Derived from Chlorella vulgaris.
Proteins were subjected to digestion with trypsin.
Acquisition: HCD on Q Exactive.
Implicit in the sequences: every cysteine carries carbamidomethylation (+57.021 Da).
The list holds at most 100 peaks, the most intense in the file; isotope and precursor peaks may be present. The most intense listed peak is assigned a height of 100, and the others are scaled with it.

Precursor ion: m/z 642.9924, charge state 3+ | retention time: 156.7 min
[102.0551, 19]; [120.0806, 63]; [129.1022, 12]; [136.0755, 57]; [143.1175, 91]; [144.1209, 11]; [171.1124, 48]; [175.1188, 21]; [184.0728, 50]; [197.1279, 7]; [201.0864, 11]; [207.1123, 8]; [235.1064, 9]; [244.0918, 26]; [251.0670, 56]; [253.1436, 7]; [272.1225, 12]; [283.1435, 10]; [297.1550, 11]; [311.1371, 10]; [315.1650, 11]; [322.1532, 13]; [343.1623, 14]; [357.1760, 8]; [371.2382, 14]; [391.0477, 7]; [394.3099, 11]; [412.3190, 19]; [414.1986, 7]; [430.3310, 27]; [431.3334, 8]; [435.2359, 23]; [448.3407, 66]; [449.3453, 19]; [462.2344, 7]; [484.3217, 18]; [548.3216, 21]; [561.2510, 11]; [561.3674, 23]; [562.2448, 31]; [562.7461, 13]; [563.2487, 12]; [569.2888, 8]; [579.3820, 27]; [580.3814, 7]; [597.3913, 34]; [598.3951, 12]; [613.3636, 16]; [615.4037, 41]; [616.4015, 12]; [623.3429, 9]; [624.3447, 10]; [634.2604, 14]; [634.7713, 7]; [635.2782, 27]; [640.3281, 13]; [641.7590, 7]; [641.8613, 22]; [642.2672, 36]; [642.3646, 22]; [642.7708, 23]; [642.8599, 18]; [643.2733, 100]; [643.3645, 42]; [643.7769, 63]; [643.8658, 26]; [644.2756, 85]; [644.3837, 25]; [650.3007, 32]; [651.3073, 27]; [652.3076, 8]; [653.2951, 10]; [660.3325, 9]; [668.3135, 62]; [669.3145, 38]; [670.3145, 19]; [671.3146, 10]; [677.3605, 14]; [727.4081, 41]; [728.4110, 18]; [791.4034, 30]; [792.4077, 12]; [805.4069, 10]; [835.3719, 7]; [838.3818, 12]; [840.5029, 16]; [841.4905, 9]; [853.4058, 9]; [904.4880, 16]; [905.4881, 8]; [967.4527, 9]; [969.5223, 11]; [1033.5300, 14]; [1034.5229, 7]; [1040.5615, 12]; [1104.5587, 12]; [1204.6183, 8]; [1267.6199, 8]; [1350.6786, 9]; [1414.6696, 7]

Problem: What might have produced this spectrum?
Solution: AVADGVFYAELNELLM(ox)R
Confidence: very high, 99%

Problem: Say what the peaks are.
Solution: [(102.0551, "immonium E"), (120.0806, "immonium F"), (136.0755, "immonium Y"), (143.1175, "a2"), (144.1209, "a2 13C"), (171.1124, "b2"), (175.1188, "y1"), (244.0918, "int ADG"), (272.1225, "int DGV"), (322.1532, "y2"), (343.1623, "int VADG"), (357.1760, "b4"), (371.2382, "y3-CH4SO"), (414.1986, "b5"), (435.2359, "y3"), (484.3217, "y4-CH4SO"), (548.3216, "y4"), (613.3636, "y5-CH4SO"), (660.3325, "b7"), (677.3605, "y5"), (727.4081, "y6-CH4SO"), (728.4110, "y6-CH4SO 13C"), (791.4034, "y6"), (792.4077, "y6 13C"), (904.4880, "y7"), (905.4881, "y7 13C"), (1033.5300, "y8"), (1104.5587, "y9"), (1267.6199, "y10")]

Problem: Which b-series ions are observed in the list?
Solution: b2, b4, b5 and b7.

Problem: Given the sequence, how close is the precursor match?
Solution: The expected m/z is 642.9925, making the error -0.2 ppm.